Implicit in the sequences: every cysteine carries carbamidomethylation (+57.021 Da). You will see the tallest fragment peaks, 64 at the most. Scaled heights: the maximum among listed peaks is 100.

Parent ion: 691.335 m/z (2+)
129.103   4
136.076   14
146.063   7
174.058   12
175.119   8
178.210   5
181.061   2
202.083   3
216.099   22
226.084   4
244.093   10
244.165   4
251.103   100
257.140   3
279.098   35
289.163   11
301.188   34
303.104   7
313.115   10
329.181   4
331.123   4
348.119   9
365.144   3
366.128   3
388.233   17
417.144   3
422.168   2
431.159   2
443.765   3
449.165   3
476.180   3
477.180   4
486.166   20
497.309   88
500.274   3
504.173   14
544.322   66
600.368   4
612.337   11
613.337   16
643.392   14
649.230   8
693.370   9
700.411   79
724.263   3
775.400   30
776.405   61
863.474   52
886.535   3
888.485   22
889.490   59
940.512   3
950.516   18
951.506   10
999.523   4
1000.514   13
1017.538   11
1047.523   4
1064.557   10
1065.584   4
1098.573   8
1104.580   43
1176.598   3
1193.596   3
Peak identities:
ion	m/z
a2	251.103
y5	497.309
b2	279.098
y3	301.188
y7	775.400
y8	888.485
immonium Y	136.076
y6	612.337
b3-H2O	348.119
y2	244.165
internal SQL	329.181
y9-NH3	999.523
y1-H2O	129.103
b4-H2O	476.180
b3	366.128
Peptide candidates:
* DYSQLYDPVGPK 0.99
PTMs: none; Calculated monoisotopic mass: 1380.6561 Da; Matched intensity: 35%; Species: Trichoplusia ni; Stretches of unproven order: D1-Y2, P8-V9, P11-K12

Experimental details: Species in the dataset: Spodoptera frugiperda and Trichoplusia ni. Sample conditions: strain: High Five; material: cells; extract: tryptic peptides, high pH reversed-phase prefractionated; method: MaxQuant Andromeda peak list, HCD FTMS. Peptides were generated by digestion with trypsin. Processing: isotope clusters collapsed and converted to charge 1; other peaks left as measured.